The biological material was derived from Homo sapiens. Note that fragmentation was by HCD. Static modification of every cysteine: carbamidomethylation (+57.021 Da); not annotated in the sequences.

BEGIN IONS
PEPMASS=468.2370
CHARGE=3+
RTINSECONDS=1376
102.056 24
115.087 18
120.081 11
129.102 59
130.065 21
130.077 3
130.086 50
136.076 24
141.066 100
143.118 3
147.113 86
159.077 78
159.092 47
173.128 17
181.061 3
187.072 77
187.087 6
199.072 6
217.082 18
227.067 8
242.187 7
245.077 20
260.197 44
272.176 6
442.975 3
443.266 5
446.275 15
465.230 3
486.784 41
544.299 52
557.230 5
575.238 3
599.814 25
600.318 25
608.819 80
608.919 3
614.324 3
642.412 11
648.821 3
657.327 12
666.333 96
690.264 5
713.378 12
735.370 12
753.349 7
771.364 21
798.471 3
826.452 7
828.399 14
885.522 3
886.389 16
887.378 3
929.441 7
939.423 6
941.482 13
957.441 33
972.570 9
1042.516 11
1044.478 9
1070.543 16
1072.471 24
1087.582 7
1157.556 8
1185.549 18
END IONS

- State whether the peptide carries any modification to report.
  None.

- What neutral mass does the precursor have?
  That works out to 1401.689 Da: (m/z − 1.00728) × 3.

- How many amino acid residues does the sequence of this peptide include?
  It contains 12 residues.

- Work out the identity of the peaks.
  147.113 y1+ +K, 260.197 y2+ +L, 446.275 y3+ +W, 885.522 y7+, 443.266 y7++, 972.570 y8+ +S, 486.784 y8++, 1087.582 y9+ +D, 544.299 y9++, 608.819 y10++ +E, 666.333 y11++ +D, 187.072 b2+ +AD, 129.102 y1-H2O+, 130.086 y1-NH3+, 242.187 y2-H2O+, 599.814 y10-H2O++, 657.327 y11-H2O++, 939.423 b9-H2O+, 159.077 a2+, 217.082 int. DE-CO, 227.067 int. DE-H2O, 245.077 int. DE, 102.056 E immonium, 159.092 W immonium, 600.318 y10-H2O++ isotope

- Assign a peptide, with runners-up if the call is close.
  {"ADEDSSRPVWLK": "secure"}

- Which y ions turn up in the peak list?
  y1, y2, y3, y7, y8, y9, y10 and y11.